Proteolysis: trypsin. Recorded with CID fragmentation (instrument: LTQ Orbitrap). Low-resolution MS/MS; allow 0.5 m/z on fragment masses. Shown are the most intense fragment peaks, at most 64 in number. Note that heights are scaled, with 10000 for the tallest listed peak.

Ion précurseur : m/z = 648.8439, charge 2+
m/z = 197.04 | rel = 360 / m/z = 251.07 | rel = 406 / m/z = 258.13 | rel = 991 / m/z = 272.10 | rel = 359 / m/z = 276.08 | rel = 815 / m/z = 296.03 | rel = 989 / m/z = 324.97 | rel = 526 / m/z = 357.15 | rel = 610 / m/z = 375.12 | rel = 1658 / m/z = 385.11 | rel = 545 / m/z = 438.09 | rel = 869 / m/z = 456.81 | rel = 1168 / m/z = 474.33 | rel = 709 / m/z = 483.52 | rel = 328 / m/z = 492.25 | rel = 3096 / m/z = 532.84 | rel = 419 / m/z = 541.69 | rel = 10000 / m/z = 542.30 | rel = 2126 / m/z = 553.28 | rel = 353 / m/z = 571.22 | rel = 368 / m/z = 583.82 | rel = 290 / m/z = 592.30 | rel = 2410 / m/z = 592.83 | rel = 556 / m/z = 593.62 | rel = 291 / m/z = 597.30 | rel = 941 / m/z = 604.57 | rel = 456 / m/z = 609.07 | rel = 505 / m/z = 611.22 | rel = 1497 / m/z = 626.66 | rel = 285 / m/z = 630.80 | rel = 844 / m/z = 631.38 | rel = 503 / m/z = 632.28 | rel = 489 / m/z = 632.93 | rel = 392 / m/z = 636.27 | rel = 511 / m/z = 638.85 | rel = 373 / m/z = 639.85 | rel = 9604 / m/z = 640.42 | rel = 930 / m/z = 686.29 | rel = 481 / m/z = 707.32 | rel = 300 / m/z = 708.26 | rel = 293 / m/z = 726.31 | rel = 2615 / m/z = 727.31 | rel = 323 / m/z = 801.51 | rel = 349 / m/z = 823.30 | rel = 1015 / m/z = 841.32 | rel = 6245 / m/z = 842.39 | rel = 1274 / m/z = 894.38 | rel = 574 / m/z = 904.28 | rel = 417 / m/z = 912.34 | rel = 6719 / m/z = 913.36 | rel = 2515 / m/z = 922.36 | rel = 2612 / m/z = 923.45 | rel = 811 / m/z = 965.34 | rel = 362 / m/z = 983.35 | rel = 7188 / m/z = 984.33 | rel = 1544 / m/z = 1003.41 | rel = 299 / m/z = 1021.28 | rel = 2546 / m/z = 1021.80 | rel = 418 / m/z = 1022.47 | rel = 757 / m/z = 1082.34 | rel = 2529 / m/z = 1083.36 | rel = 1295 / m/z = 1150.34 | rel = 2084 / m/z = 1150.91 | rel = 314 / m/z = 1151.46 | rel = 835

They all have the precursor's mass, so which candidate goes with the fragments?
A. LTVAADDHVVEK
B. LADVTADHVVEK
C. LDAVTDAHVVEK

Chosen: A (LTVAADDHVVEK).

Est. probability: 99%
Marked peaks: 197.04 b2-H2O, 258.13 y2-H2O, 276.08 y2, 296.03 b3-H2O, 375.12 y3, 385.11 b4, 438.09 b5-H2O, 456.81 y8(2+), 474.33 y4, 492.25 y9(2+), 541.69 y10(2+), 553.28 b6-H2O, 571.22 b6, 592.30 y11(2+), 611.22 y5, 639.85 p-H2O(2+), 686.29 b7, 726.31 y6, 727.31 y6 isotope, 823.30 b8, 841.32 y7, 842.39 y7 isotope, 904.28 b9-H2O, 912.34 y8, 913.36 y8 isotope, 922.36 b9, 923.45 b9 isotope, 965.34 y9-H2O, 983.35 y9, 984.33 y9 isotope, 1003.41 b10-H2O, 1082.34 y10, 1083.36 y10 isotope, 1150.34 b11